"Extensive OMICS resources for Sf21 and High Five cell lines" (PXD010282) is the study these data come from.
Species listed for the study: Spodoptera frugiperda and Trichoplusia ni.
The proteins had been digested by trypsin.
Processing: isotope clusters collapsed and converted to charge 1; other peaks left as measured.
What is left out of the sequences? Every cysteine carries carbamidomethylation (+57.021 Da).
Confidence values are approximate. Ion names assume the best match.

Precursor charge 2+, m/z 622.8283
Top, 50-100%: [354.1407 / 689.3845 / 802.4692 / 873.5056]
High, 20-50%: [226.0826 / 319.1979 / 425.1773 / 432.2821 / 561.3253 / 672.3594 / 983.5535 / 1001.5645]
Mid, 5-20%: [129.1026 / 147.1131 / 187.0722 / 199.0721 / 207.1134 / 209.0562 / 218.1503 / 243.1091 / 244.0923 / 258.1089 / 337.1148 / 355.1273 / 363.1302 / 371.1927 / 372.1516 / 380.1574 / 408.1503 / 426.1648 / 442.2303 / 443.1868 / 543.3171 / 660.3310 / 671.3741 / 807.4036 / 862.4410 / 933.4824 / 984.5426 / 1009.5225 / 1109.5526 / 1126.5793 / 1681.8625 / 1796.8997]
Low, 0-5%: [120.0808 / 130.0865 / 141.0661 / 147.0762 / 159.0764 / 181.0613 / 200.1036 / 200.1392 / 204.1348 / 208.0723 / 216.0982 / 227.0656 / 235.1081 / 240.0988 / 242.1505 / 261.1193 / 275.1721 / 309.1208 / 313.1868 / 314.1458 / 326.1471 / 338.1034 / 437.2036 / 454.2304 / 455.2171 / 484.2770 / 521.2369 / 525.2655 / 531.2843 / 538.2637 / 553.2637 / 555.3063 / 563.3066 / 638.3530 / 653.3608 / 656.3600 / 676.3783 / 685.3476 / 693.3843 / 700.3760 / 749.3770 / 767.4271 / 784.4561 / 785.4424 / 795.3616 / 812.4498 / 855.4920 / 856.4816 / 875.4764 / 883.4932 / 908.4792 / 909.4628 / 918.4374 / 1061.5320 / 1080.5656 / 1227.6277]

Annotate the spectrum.
802.47: y7, 873.51: y8, 689.38: y6, 354.14: b3-H2O, 226.08: b2-H2O, 561.33: y5, 319.20: y3, 672.36: y6-NH3, 425.18: b4-H2O, 1001.56: y9, 983.55: y9-H2O, 432.28: y4, 243.11: int(NQ), 984.54: y9-NH3, 218.15: y2, 147.11: y1, 372.15: b3, 258.11: int(QE), 244.09: b2, 371.19: int(LQE), 671.37: y6-H2O, 355.13: b3-NH3, 443.19: b4, 426.16: b4-NH3, 543.32: y5-H2O, 129.10: y1-H2O, 442.23: int(ALQE), 242.15: int(LQ), 313.19: int(QAL), 200.10: int(QA), 538.26: b5-H2O, 784.46: y7-H2O, 216.10: a2, 227.07: b2-NH3, 130.09: y1-NH3, 785.44: y7-NH3, 795.36: b7-H2O, 856.48: y8-NH3, 240.10: int(QE-H2O), 484.28: int(LQEL), 855.49: y8-H2O, 200.14: y2-H2O, 314.15: int(NQA)

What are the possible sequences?
ENQALQELTAK (firm)

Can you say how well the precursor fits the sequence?
We calculate m/z 622.8277, so the error is +1.0 ppm.

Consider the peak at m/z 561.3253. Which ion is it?
The m/z 561.3253 peak is y5, meaning the last 5 residues (ELTAK), charge 1+.